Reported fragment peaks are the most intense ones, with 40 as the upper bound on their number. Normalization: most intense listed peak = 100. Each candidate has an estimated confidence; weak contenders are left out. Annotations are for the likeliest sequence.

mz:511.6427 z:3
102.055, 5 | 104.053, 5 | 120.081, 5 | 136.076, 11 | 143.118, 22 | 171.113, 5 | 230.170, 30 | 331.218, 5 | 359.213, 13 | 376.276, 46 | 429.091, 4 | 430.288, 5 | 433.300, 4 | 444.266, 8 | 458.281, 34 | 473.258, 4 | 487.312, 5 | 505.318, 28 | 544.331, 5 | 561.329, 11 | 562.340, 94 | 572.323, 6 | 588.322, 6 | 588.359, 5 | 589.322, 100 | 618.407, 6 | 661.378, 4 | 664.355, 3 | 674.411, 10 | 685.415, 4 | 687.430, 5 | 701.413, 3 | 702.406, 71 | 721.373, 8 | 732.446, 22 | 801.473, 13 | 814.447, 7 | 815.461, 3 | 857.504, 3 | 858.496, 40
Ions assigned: y1 +K[TMT6plex] = 376.276, y2 +E = 505.318, y3 +G = 562.340, y5 +GI = 732.446, b1 +[TMT6plex]-E = 359.213, b2 +V = 458.281, b3 +M = 589.322, b4 +I = 702.406, b5 +V = 801.473, b6 +G = 858.496, y2-H2O = 487.312, y3-H2O = 544.331, a1 = 331.218, a2 = 430.288, a3 = 561.329, a4 = 674.411, GI-CO internal = 143.118, GI internal = 171.113, E immonium = 102.055, M immonium = 104.053, whole tag = 230.170
Proposed sequence: [TMT6plex]-EVMIVGIGEK[TMT6plex] (near certain, 99%)
Modifications: a TMT 6/10/11-plex tag on the N-terminus and a TMT 6/10/11-plex tag on K10; Monoisotopic mass: 1531.9049 Da; Error: +0.9 ppm; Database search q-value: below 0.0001

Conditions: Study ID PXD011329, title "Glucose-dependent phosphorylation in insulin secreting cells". The sample material stems from Rattus norvegicus. Experimental condition: strain: INS-1E; material: cell lysate; medium: Krebs-Ringer bicarbonate HEPES buffer; multiplexed conditions: high glucose 16.7 mM and low glucose 2.5 mM at 5, 30 and 60 min. Protein digestion was performed with trypsin. The mass spectrometer used for acquisition was LTQ Orbitrap Elite.